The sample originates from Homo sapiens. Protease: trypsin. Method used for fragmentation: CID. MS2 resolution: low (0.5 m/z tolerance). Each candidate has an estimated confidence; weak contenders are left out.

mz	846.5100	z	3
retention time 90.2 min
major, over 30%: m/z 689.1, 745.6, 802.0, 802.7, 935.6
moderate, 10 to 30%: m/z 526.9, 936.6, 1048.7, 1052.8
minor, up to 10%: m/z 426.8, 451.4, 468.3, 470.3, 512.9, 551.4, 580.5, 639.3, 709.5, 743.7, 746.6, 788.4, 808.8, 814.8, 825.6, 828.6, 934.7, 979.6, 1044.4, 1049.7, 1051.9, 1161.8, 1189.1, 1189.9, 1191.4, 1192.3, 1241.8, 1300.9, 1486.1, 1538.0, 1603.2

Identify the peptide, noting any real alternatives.
1. (tmtpro)-K(tmtpro)DSIPQVLLPEEEK(tmtpro) (firm, 99%)

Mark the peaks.
y(1) 451.4, y(2) 580.5, y(3) 709.5, y(5) 935.6, y(5)(2+) 468.3, y(6) 1048.7, y(7) 1161.8, y(10) 1486.1, y(10)(2+) 743.7, b(2)(2+) 426.8, b(4) 1052.8, b(4)(2+) 526.9, b(7)(2+) 689.1, b(8)(2+) 745.6, b(9) 1603.2, b(9)(2+) 802.0, b(12)(2+) 979.6, b(13)(2+) 1044.4, y(5) iso1 936.6, y(6) iso1 1049.7